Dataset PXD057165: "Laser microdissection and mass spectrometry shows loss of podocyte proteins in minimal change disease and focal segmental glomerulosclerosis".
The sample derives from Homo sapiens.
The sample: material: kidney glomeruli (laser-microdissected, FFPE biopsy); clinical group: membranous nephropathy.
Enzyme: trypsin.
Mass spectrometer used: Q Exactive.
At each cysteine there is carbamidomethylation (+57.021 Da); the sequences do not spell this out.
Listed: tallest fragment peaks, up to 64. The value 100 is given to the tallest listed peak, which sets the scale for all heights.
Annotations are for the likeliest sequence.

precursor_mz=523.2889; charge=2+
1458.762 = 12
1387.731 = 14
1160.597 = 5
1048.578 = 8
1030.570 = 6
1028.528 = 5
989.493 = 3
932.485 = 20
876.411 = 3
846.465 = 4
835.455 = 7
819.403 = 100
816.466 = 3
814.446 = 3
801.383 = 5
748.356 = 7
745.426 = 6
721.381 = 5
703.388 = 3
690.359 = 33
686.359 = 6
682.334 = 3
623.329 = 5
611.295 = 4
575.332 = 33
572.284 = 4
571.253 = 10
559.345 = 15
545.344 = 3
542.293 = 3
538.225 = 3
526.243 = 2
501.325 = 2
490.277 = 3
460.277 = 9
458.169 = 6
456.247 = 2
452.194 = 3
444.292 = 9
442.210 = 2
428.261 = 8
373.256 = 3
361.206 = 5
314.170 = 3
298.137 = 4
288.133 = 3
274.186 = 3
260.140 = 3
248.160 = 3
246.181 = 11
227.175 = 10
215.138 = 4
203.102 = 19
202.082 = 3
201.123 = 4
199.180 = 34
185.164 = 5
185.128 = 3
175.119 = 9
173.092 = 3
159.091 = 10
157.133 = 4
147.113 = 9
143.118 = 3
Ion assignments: {"y(1)+ +R": 175.119, "y(2)+ +V": 274.186, "y(3)+ +V": 373.256, "y(4)+ +A": 444.292, "y(5)+ +M": 575.332, "y(6)+ +D": 690.359, "y(7)+ +E": 819.403, "y(8)+ +L": 932.485, "b(2)+ +LL": 227.175, "a(2)+": 199.180}
Peptide matches: {"LLEDMAVVR": "99%"}
Modifications: none; Theoretical neutral mass: 1044.5638 Da; Error: -0.5 ppm; Matched intensity: 47%; Bonds covered: 8 of 8; Protein's organism: Homo sapiens; Neutral mass: 1044.563 Da